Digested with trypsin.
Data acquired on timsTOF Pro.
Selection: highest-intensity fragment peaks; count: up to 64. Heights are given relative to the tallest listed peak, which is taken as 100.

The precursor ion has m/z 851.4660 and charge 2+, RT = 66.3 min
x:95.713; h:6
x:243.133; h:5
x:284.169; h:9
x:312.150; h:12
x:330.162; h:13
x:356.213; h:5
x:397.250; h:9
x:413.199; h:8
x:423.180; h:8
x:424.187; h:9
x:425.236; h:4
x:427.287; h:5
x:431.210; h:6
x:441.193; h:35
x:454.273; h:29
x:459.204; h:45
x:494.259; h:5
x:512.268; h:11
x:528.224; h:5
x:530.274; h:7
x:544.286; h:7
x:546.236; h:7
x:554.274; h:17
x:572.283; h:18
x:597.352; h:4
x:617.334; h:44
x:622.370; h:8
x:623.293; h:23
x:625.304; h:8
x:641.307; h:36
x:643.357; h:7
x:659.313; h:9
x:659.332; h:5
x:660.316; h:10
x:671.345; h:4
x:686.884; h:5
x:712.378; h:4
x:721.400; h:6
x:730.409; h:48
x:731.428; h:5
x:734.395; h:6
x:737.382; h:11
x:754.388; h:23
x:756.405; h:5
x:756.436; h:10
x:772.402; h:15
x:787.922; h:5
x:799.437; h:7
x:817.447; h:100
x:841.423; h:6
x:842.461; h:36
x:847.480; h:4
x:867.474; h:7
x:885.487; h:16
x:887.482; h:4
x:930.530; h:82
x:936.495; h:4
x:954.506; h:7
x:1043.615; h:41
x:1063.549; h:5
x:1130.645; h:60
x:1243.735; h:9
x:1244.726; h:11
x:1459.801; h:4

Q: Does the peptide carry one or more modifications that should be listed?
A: No modifications to list.

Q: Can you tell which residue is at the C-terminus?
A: It is lysine (K).

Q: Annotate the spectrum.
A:
| m/z | ion |
|---|---|
| 284.17 | y2 |
| 397.25 | y3 |
| 454.27 | y4 |
| 617.33 | y5 |
| 817.45 | y7 |
| 930.53 | y8 |
| 1043.62 | y9 |
| 1130.65 | y10 |
| 1243.74 | y11 |
| 622.37 | y11(2+) |
| 686.88 | y12(2+) |
| 1459.80 | y13 |
| 730.41 | y13(2+) |
| 243.13 | b2 |
| 330.16 | b3 |
| 459.20 | b4 |
| 572.28 | b5 |
| 659.31 | b6 |
| 772.40 | b7 |
| 885.49 | b8 |
| 799.44 | y7-H2O |
| 721.40 | y13-H2O(2+) |
| 312.15 | b3-H2O |
| 441.19 | b4-H2O |
| 554.27 | b5-H2O |
| 641.31 | b6-H2O |
| 754.39 | b7-H2O |
| 867.47 | b8-H2O |
| 954.51 | b9-H2O |
| 431.21 | a4 |
| 842.46 | precursor-H2O(2+) |
| 427.29 | int LSLL |

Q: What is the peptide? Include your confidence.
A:
* ELSELSLLSLYGIHK, confident

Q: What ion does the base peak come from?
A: m/z 817.447 is identified as y7, representing the last 7 residues (SLYGIHK), charge 1+.

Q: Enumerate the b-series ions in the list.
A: b2, b3, b4, b5, b6, b7 and b8.

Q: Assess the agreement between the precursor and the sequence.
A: Error in ppm: -10.2 (calculated m/z 851.4747).

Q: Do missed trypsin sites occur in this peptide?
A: No site was missed.